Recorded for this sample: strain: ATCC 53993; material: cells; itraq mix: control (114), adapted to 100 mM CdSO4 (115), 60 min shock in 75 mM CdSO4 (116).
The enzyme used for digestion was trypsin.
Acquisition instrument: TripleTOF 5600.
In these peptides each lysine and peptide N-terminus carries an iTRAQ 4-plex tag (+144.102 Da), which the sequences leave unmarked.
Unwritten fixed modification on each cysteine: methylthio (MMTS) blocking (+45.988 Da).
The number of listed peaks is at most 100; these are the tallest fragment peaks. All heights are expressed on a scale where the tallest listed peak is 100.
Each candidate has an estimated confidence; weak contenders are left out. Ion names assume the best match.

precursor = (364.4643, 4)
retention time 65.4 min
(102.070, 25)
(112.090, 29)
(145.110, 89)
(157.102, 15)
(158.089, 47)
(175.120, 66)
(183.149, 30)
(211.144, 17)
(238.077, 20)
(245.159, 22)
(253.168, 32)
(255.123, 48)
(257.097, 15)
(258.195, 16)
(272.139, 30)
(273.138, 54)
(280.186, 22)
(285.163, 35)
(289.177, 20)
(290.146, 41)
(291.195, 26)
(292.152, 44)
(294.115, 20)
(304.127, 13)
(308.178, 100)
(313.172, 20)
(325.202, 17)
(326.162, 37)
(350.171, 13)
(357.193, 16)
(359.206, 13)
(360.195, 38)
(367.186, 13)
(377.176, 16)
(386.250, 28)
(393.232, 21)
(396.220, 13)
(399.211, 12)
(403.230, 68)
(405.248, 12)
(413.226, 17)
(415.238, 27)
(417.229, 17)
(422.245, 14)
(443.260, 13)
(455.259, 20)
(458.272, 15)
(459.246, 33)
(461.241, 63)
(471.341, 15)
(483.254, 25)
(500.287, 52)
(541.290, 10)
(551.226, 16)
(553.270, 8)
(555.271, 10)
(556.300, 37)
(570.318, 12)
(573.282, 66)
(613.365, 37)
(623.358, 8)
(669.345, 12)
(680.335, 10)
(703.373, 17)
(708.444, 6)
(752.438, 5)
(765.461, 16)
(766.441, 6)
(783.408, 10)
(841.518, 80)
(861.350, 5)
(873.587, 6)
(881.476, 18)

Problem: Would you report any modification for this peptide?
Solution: The answer is no.

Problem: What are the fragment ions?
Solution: 145.110 cleaved tag | 403.230 y3 | 175.120 y1 | 573.282 b4 | 500.287 y4 | 290.146 y2 | 613.365 y5 | 272.139 y2-H2O | 483.254 y4-NH3 | 413.226 b6-NH3(2+) | 669.345 b5-NH3 | 555.271 b4-H2O | 752.438 y6-NH3

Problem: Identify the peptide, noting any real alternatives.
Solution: {"QGENLRIPLDR": "almost certain"}

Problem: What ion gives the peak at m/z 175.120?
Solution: m/z 175.120 corresponds to y1, i.e. the last residue (R), charge 1+.